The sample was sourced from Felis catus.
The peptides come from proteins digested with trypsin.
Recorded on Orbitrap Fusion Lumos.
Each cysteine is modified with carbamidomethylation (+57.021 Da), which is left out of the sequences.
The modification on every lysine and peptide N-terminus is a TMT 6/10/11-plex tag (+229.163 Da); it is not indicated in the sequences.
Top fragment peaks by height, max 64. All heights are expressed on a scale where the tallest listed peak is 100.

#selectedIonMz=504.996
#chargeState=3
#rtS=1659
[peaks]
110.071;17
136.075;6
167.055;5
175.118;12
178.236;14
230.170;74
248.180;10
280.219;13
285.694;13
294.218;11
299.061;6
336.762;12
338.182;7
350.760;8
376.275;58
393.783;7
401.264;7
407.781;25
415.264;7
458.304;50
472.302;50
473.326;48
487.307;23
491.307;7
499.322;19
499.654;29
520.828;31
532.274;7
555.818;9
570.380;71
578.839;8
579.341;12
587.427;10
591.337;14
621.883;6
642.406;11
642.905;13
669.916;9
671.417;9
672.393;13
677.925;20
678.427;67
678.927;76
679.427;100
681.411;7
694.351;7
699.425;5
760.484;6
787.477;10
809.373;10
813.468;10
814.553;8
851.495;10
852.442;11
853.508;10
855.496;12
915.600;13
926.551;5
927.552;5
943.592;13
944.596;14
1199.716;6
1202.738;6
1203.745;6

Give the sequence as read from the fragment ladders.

With m/z 504.996 and charge 3+, the precursor has a neutral mass of 1511.966 Da.

The y-ion series, read from the C-terminus, with a start of 19.018 (water plus a proton):
y1 376.275: +357.257 = K(+229.16)
y2 473.326: +97.051 = P
y3 570.380: +97.054 = P
y4 699.425: +129.045 = E
y5 813.468: +114.043 = N
y6 926.551: +113.083 = L/I
Final y -> MH+: 586.42 = K(+229.16) with the terminal +229.16

b series read N-terminus first; origin at a proton (1.007):
b1 587.427: +586.420 = K(+229.16) with the terminal +229.16
b3 814.553: +227.126 = possibly A + R, or L/I + N, or Q + V
b4 943.592: +129.039 = E
Delta mass, final b ion to full peptide (MH+ minus water): 551.37 = an unresolved gap

The peptide comes out as KINEPPK, calculated mass 1511.964 Da. The masses do not tell L from I, so that choice is not read from the ladders.

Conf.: firm, 99%
Matched peaks: intact tag (230.170); y3^2 (285.694); b1^2 (294.218); b2^2 (350.760); y1 (376.275); b3^2 (407.781); b4^2 (472.302); y2 (473.326); precursor-NH3^3 (499.322); precursor-NH3^3 isotope (499.654); b5^2 (520.828); y3 (570.380); b1 (587.427); y4-H2O (681.411); y4 (699.425); y5 (813.468); b3 (814.553); a4 (915.600); y6 (926.551); y6 isotope (927.552); b4 (943.592); b4 isotope (944.596)